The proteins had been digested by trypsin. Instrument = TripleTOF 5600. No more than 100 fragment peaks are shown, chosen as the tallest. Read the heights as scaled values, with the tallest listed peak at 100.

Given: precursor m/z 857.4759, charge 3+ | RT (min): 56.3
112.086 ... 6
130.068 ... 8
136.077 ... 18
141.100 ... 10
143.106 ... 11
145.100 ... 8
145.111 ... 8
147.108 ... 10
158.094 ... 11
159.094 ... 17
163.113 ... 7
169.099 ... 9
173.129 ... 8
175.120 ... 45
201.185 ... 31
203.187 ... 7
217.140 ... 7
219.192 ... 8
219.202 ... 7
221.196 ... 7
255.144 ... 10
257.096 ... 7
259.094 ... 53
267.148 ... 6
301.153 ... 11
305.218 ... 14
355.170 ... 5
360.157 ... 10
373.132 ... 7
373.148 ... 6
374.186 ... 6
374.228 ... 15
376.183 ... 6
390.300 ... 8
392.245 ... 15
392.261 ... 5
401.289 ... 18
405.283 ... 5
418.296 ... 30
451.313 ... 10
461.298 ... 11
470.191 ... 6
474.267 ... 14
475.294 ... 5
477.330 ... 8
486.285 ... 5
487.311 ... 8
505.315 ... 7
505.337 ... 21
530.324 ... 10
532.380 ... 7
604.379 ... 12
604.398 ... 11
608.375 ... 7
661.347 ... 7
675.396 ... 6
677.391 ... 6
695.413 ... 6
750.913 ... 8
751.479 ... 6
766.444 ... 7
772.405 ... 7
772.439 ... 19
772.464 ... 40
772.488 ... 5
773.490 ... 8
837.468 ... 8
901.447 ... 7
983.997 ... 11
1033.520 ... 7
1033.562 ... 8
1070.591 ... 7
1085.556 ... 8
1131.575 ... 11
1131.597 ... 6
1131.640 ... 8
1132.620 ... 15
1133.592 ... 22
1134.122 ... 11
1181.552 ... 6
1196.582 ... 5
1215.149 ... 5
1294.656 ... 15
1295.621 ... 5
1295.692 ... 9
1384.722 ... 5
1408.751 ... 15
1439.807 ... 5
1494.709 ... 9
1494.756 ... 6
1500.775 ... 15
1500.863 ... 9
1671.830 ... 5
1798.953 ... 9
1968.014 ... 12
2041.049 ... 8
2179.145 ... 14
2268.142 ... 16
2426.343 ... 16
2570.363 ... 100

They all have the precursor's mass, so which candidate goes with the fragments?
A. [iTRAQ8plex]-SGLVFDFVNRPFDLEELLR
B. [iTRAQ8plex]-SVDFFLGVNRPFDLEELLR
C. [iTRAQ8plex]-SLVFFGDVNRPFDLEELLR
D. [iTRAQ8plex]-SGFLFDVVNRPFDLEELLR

C fits best.

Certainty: 99%
Fragment assignments: 175.120 = y1, 401.289 = y3, 530.324 = y4, 772.464 = y6, 1131.597 = y9, 750.913 = y12^2, 983.997 = y16^2, 1033.520 = y17^2, 2179.145 = y18, 392.245 = b1, 505.337 = b2, 604.398 = b3, 751.479 = b4, 1070.591 = b7, 1439.807 = b10, 1798.953 = b13, 2041.049 = b15, 1085.556 = b16^2, 158.094 = y1-NH3, 1384.722 = y11-NH3, 487.311 = b2-H2O, 1133.592 = b17-NH3^2, 477.330 = a2, 360.157 = internal PFD, 112.086 = immonium R-NH3